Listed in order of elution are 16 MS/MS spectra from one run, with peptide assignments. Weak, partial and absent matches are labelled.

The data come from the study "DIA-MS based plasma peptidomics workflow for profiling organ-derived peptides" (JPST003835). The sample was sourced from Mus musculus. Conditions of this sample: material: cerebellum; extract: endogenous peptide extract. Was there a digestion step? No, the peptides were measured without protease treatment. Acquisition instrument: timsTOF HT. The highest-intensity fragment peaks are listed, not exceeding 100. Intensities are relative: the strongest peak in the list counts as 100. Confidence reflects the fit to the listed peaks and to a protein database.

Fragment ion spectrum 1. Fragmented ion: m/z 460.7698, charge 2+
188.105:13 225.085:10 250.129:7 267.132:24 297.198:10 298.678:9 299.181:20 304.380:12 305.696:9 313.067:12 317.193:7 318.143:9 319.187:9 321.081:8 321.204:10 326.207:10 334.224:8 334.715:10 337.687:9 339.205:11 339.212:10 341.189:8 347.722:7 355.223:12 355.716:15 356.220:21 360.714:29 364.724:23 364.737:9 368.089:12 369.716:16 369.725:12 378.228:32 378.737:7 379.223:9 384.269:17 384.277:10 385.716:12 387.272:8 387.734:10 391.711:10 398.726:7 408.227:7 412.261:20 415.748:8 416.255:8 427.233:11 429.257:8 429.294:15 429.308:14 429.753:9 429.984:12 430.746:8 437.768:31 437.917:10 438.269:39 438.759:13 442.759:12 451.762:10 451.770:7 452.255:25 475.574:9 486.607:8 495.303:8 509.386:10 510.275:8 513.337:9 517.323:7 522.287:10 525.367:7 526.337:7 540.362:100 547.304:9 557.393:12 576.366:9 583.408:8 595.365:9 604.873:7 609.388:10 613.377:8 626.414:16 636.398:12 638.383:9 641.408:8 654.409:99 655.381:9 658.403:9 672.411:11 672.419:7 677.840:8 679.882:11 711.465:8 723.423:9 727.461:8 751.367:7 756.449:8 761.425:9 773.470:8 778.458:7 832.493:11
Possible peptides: {"AARIKNTF": 0.85}
Calculated monoisotopic mass: 919.5240 Da
Cleavages seen: 6 of 7
Ions assigned: 267.132 [y_2] | 778.458 [y_6] | 299.181 [b_3] | 412.261 [b_4] | 540.362 [b_5] | 654.409 [b_6] | 378.228 [b_7²⁺] | 761.425 [y_6-NH3] | 636.398 [b_6-H2O] | 319.187 [b_6-NH3²⁺] | 369.716 [b_7-NH3²⁺] | 384.269 [a_4] | 451.762 [precursor-H2O²⁺] | 452.255 [precursor-NH3²⁺]

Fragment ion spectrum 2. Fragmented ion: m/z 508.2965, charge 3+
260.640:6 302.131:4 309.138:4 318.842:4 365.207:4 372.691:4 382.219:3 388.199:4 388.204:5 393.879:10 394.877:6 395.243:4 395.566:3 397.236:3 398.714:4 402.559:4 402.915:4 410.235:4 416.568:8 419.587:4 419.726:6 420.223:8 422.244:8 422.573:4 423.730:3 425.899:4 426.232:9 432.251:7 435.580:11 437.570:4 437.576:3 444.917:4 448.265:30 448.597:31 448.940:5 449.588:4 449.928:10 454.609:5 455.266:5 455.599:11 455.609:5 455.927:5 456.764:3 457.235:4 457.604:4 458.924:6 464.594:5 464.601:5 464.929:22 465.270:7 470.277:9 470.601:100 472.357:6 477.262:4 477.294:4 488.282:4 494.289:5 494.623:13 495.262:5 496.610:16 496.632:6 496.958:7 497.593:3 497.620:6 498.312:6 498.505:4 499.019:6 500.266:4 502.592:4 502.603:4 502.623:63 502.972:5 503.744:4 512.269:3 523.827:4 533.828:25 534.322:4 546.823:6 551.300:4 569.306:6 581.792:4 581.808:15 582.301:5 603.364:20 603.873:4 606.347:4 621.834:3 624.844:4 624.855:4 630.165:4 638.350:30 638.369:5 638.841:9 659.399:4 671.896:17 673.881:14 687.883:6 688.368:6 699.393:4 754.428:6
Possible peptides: {"YHRAPGRGQRLVL": 0.30}
Ions assigned: 498.312 [y_9²⁺] | 533.828 [y_10²⁺] | 457.235 [b_3] | 419.726 [b_7²⁺] | 512.269 [b_9²⁺] | 603.364 [y_11-NH3²⁺] | 671.896 [y_12-NH3²⁺] | 581.808 [b_10-NH3²⁺] | 638.350 [b_11-NH3²⁺] | 687.883 [b_12-NH3²⁺] | 502.623 [precursor-NH3³⁺] | 365.207 [HRA internal] | 382.219 [RAPG internal]

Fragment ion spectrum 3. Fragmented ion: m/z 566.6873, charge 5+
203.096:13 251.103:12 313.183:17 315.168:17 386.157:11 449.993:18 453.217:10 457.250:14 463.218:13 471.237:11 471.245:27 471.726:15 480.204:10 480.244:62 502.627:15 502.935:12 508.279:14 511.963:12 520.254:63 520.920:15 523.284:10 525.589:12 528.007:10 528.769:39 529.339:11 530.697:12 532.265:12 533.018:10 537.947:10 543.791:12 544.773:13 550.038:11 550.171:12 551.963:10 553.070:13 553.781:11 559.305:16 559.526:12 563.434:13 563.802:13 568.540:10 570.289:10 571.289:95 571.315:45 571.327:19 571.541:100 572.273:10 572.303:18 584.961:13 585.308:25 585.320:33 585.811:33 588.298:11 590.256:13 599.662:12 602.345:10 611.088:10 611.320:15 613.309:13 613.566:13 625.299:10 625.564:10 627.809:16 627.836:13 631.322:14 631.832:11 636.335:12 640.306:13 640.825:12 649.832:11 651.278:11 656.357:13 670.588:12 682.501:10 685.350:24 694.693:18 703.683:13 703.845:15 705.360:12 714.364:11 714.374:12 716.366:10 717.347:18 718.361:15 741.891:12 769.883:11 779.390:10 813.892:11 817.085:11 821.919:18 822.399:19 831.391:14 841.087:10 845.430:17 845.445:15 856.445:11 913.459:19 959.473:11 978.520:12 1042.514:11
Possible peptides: no reliable match

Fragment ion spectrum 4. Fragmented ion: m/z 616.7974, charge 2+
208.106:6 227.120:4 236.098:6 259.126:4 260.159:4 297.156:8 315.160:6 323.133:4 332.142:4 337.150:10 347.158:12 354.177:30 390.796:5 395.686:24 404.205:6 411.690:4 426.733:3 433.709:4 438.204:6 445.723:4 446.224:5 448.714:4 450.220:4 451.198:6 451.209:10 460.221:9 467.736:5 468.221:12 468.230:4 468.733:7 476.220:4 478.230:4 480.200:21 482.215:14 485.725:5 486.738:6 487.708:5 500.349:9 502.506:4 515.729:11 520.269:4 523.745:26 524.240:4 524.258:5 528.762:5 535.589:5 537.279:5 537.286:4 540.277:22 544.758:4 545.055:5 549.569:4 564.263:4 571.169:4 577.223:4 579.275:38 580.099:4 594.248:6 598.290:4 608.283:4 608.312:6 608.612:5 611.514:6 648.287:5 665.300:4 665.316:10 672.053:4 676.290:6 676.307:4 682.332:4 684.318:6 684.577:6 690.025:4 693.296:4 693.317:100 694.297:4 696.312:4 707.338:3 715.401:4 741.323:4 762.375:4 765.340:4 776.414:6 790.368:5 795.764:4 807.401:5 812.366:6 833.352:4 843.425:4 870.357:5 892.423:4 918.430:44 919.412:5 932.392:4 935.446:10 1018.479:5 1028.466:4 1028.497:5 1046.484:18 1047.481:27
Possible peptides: {"PHMNVNPQQPA": 0.90}
Calculated monoisotopic mass: 1231.5768 Da
Cleavages seen: 6 of 10
Ions assigned: 540.277 [y_5] | 480.200 [b_4] | 579.275 [b_5] | 693.317 [b_6] | 347.158 [b_6²⁺] | 790.368 [b_7] | 395.686 [b_7²⁺] | 918.430 [b_8] | 1046.484 [b_9] | 523.745 [b_9²⁺] | 297.156 [y_3-H2O] | 676.290 [b_6-NH3] | 451.198 [b_8-NH3²⁺] | 1028.466 [b_9-H2O] | 665.316 [a_6] | 762.375 [a_7] | 608.283 [precursor-NH3²⁺] | 354.177 [PQQ internal] | 468.221 [NPQQ internal] | 482.215 [HMNV internal]

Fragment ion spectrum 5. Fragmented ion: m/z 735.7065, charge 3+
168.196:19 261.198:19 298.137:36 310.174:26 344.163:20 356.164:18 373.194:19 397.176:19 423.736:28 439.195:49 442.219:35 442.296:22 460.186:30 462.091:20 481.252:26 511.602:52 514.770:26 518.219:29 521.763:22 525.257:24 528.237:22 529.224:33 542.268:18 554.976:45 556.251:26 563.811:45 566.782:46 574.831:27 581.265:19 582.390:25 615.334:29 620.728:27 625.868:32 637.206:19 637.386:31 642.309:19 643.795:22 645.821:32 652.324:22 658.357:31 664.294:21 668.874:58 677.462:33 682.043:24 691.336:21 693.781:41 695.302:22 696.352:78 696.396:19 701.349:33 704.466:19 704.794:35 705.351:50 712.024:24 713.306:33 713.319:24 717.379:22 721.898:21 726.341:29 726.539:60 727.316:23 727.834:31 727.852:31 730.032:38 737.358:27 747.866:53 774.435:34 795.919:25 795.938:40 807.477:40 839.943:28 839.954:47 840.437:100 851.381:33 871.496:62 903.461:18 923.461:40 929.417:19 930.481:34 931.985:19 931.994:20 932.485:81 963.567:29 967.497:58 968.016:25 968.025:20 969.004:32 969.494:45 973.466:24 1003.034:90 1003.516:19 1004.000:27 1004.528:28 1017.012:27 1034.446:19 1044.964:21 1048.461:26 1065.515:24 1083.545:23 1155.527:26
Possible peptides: {"AEAAGQSSDDIKSRNSQLSLK": 0.75}
Ions assigned: 637.386 [y_11²⁺] | 795.919 [y_14²⁺] | 903.461 [y_16²⁺] | 931.985 [y_17²⁺] | 967.497 [y_18²⁺] | 1003.034 [y_19²⁺] | 712.024 [y_20³⁺] | 528.237 [b_6] | 973.466 [b_19²⁺] | 442.296 [y_4-H2O] | 923.461 [y_17-NH3²⁺] | 1155.527 [b_12-H2O] | 730.032 [precursor-NH3³⁺]

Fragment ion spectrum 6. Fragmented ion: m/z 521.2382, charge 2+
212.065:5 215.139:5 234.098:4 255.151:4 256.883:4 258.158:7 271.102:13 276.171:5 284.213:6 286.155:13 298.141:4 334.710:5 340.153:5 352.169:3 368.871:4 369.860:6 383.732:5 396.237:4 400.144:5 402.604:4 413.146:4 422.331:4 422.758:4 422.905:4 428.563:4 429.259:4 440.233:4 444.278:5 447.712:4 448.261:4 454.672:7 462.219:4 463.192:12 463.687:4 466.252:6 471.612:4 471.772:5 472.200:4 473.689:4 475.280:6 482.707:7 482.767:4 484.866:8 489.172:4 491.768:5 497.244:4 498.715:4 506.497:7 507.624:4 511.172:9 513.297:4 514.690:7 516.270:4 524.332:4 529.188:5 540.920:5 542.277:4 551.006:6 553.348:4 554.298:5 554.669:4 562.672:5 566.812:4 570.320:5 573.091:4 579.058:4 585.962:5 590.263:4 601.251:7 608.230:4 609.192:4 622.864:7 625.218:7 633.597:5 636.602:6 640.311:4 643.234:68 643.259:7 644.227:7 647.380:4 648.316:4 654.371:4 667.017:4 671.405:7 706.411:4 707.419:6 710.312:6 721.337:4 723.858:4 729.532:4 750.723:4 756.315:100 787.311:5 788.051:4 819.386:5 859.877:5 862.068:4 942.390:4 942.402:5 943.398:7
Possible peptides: {"VWINEEDH": 0.98}
Calculated monoisotopic mass: 1040.4563 Da
Cleavages seen: 6 of 7
Ions assigned: 271.102 [y_2] | 400.144 [y_3] | 529.188 [y_4] | 643.234 [y_5] | 756.315 [y_6] | 942.390 [y_7] | 286.155 [b_2] | 511.172 [y_4-H2O] | 625.218 [y_5-H2O] | 463.192 [y_7-NH3²⁺] | 258.158 [a_2]

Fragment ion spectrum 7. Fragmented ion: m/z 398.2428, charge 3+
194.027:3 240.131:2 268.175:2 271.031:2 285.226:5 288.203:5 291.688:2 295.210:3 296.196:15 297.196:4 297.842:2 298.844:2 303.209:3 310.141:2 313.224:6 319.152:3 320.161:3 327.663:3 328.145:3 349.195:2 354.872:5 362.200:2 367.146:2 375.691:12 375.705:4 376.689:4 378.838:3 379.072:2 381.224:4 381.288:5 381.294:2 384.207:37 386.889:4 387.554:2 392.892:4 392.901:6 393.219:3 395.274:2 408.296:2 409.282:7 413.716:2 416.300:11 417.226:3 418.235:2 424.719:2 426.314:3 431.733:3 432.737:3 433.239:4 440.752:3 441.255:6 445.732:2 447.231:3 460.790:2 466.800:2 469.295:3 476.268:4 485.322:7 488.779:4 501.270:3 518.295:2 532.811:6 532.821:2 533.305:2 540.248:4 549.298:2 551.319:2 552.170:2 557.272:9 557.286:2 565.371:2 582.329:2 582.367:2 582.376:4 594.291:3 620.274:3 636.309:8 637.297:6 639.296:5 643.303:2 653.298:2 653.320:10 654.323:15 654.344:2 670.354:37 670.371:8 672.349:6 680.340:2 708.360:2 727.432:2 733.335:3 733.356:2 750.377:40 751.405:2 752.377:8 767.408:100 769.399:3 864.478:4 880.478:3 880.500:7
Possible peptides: {"KAIIAFKTLMG": 0.40, "ALKLIPGNNPR": 0.35}
The fragments do not clearly separate these candidates.
Ions assigned for the leading candidate: 320.161 [y_3] | 549.298 [y_5] | 767.408 [y_7] | 384.207 [y_7²⁺] | 880.500 [y_8] | 440.752 [y_8²⁺] | 532.811 [y_10²⁺] | 313.224 [b_3] | 426.314 [b_4] | 750.377 [y_7-NH3] | 375.691 [y_7-NH3²⁺] | 488.779 [y_9-NH3²⁺] | 295.210 [b_3-H2O] | 296.196 [b_3-NH3] | 408.296 [b_4-H2O] | 409.282 [b_4-NH3] | 285.226 [a_3]

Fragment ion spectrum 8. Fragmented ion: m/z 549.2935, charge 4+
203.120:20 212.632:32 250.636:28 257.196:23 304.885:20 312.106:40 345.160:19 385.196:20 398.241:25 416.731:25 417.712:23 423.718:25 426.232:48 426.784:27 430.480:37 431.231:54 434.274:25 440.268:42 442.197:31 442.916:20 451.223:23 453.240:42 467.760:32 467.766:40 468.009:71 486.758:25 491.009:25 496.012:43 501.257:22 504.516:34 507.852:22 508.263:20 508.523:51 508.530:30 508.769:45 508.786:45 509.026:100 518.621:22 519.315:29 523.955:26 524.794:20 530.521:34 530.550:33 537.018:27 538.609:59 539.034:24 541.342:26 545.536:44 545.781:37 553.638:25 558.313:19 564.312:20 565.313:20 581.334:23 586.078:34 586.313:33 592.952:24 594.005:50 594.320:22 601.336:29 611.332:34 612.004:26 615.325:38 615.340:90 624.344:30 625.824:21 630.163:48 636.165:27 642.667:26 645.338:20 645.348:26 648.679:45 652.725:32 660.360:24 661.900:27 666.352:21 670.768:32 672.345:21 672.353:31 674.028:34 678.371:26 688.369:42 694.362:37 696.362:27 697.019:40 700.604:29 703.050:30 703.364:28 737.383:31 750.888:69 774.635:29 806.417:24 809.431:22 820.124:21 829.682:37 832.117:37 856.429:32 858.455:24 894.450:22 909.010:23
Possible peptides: {"AYRFRPNPLNNPRRPYY": 0.85}
Calculated monoisotopic mass: 2193.1344 Da
Cleavages seen: 6 of 16
Ions assigned: 442.197 [y_3] | 426.232 [y_6²⁺] | 645.338 [y_10²⁺] | 750.888 [y_12²⁺] | 453.240 [b_7²⁺] | 558.313 [b_9²⁺] | 615.325 [b_10²⁺] | 672.353 [b_11²⁺] | 737.383 [y_5-NH3] | 417.712 [y_6-NH3²⁺]

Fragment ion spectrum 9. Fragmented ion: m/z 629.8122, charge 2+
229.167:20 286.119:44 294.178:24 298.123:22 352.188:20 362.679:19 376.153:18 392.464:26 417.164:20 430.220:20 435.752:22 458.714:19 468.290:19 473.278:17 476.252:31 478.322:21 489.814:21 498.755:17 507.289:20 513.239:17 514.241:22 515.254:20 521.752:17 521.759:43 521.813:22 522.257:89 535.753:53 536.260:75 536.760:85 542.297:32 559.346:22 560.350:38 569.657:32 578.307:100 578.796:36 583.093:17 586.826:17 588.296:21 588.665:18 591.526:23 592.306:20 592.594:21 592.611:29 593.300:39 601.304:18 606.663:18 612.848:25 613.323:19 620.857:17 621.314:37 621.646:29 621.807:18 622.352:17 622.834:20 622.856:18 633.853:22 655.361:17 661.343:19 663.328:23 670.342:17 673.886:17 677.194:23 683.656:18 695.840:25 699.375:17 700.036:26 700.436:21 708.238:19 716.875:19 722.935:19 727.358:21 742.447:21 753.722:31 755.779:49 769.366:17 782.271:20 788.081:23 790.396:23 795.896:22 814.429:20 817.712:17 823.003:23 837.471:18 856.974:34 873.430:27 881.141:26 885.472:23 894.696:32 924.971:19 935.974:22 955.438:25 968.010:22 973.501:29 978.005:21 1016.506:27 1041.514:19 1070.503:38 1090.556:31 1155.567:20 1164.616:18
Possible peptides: unidentified

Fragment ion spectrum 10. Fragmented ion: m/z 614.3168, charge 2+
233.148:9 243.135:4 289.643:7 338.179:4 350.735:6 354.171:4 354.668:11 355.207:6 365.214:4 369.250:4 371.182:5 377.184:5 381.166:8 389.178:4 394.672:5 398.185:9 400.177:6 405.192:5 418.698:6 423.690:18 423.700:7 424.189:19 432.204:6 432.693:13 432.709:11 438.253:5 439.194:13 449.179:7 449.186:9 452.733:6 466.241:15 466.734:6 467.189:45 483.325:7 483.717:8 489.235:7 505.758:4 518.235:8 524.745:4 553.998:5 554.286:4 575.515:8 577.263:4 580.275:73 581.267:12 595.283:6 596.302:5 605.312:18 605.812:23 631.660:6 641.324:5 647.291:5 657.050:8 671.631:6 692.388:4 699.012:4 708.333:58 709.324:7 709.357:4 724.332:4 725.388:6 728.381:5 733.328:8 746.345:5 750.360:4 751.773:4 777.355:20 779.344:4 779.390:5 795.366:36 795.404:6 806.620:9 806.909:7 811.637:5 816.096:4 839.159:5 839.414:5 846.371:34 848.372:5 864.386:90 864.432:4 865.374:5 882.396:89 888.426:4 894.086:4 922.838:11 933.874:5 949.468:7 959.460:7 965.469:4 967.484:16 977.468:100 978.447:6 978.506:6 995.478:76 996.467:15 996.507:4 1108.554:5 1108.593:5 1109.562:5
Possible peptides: {"[Acetyl]-AESHLQSSLIT": 0.95}
Calculated monoisotopic mass: 1226.6143 Da
Cleavages seen: 7 of 10
Ions assigned: 233.148 [y_2] | 467.189 [b_4] | 580.275 [b_5] | 708.333 [b_6] | 354.668 [b_6²⁺] | 795.366 [b_7] | 398.185 [b_7²⁺] | 882.396 [b_8] | 995.478 [b_9] | 1108.554 [b_10] | 449.179 [b_4-H2O] | 777.355 [b_7-H2O] | 389.178 [b_7-H2O²⁺] | 864.386 [b_8-H2O] | 865.374 [b_8-NH3] | 432.693 [b_8-H2O²⁺] | 977.468 [b_9-H2O] | 978.447 [b_9-NH3] | 489.235 [b_9-H2O²⁺] | 439.194 [a_4] | 967.484 [a_9] | 605.312 [precursor-H2O²⁺] | 466.241 [SHLQ internal] | 605.812 [precursor-H2O²⁺ isotope] | 1109.562 [b_10 isotope]

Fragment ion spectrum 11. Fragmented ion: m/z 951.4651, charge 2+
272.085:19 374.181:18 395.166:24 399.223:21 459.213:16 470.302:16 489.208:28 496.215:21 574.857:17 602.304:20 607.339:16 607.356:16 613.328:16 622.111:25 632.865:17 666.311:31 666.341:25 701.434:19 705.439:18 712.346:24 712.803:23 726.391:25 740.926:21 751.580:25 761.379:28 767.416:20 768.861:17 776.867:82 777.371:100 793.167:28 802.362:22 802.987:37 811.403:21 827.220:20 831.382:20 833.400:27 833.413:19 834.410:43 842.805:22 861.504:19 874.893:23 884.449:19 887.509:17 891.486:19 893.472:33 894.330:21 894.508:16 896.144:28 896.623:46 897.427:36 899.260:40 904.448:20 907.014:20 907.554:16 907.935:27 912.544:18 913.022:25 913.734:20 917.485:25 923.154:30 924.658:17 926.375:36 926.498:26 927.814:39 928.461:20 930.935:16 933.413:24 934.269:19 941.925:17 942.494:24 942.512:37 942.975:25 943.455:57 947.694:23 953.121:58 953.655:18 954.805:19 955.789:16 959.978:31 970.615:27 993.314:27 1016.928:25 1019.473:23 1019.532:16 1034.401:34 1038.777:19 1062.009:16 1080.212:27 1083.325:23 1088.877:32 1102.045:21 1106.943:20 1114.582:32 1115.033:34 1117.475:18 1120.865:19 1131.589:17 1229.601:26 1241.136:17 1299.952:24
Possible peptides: unidentified

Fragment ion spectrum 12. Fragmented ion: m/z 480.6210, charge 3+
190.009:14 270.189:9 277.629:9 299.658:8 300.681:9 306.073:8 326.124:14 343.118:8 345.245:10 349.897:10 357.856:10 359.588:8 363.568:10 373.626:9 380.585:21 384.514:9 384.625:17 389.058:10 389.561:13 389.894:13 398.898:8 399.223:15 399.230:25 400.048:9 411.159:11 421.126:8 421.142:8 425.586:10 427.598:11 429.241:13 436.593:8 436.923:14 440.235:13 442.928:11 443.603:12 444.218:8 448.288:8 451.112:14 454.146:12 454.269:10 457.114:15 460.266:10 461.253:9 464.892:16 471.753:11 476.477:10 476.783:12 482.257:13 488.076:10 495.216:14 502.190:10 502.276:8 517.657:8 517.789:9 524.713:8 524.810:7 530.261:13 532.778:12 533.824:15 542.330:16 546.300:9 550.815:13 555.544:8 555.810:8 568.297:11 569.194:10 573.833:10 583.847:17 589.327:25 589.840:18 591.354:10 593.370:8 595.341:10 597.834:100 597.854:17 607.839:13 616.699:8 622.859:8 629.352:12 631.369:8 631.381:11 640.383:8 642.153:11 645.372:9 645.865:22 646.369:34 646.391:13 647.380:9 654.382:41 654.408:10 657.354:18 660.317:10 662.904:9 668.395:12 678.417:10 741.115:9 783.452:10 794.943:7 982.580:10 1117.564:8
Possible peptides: none found

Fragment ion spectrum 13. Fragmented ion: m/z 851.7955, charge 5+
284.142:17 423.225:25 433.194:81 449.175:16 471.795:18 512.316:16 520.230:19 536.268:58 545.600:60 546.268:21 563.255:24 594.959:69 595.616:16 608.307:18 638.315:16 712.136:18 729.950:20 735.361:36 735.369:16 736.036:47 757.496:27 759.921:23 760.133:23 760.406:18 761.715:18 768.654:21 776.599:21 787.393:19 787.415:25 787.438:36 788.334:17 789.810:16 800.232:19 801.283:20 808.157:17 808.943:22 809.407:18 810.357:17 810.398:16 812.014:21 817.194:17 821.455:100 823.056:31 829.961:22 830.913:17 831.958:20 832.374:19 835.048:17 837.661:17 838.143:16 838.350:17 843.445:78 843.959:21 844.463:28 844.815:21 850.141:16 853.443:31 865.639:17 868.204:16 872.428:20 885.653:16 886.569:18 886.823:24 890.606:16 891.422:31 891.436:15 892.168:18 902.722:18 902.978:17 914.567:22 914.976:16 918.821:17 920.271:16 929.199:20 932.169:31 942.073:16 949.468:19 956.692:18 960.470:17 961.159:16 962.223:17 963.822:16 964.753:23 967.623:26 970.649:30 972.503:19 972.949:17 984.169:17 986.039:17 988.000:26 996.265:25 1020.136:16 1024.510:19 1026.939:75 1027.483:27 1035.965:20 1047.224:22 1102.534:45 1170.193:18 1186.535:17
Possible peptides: unidentified

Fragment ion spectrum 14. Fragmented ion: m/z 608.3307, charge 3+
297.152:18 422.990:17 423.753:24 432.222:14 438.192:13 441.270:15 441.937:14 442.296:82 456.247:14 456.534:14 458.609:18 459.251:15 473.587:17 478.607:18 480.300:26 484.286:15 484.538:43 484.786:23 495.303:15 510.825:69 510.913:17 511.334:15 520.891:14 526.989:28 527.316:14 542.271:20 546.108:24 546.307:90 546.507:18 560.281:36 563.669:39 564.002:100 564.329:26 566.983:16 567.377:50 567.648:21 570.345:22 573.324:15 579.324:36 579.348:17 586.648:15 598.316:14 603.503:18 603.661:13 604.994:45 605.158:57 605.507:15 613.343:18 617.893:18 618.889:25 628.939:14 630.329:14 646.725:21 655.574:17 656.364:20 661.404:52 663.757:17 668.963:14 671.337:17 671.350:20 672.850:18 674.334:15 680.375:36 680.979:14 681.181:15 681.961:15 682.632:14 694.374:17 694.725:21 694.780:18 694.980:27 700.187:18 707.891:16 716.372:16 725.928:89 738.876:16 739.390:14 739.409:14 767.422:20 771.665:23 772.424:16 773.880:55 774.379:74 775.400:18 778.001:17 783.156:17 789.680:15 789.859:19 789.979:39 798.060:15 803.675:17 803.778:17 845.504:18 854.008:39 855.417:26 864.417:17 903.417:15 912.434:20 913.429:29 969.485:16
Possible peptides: no confident match

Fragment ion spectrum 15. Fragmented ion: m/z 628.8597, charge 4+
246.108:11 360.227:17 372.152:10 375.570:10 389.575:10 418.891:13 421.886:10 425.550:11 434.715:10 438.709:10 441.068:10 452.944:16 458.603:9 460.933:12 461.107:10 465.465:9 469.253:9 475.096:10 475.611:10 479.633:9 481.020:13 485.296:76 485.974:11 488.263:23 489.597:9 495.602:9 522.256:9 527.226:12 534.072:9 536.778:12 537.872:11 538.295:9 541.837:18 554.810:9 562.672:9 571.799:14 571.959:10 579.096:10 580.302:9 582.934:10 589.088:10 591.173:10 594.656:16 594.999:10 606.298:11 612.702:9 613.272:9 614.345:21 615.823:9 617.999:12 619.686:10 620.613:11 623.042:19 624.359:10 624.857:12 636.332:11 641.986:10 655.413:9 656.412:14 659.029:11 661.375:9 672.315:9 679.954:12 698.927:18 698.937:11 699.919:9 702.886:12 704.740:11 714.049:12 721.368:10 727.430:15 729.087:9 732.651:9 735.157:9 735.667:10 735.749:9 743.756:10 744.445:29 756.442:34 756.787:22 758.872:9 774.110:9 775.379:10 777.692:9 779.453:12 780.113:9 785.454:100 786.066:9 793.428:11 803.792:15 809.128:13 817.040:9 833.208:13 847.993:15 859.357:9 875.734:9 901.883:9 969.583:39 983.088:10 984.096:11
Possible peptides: {"SASSTNLKDVLSNLIPKEQARIK": 0.90}
Calculated monoisotopic mass: 2511.4021 Da
Cleavages seen: 9 of 22
Ions assigned: 744.445 [y_6] | 969.583 [y_8] | 485.296 [y_8²⁺] | 541.837 [y_9²⁺] | 698.927 [y_12²⁺] | 983.088 [y_17²⁺] | 727.430 [y_19³⁺] | 756.442 [y_20³⁺] | 785.454 [y_21³⁺] | 809.128 [y_22³⁺] | 246.108 [b_3] | 624.359 [precursor-H2O⁴⁺]

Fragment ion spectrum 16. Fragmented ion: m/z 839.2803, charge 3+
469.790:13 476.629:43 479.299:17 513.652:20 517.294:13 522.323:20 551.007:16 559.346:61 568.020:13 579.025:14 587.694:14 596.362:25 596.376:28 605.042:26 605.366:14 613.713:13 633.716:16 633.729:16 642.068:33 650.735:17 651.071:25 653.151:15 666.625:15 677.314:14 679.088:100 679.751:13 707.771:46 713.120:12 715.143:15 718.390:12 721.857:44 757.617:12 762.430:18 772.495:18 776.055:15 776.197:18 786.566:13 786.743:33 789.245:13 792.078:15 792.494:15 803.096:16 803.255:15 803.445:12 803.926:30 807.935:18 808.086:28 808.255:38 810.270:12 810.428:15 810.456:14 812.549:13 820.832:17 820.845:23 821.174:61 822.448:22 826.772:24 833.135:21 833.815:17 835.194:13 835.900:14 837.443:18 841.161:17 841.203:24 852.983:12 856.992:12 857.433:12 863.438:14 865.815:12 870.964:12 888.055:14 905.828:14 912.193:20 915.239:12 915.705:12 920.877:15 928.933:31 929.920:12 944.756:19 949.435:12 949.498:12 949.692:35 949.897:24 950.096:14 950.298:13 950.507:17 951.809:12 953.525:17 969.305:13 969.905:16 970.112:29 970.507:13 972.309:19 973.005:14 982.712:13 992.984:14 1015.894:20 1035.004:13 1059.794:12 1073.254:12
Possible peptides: unassigned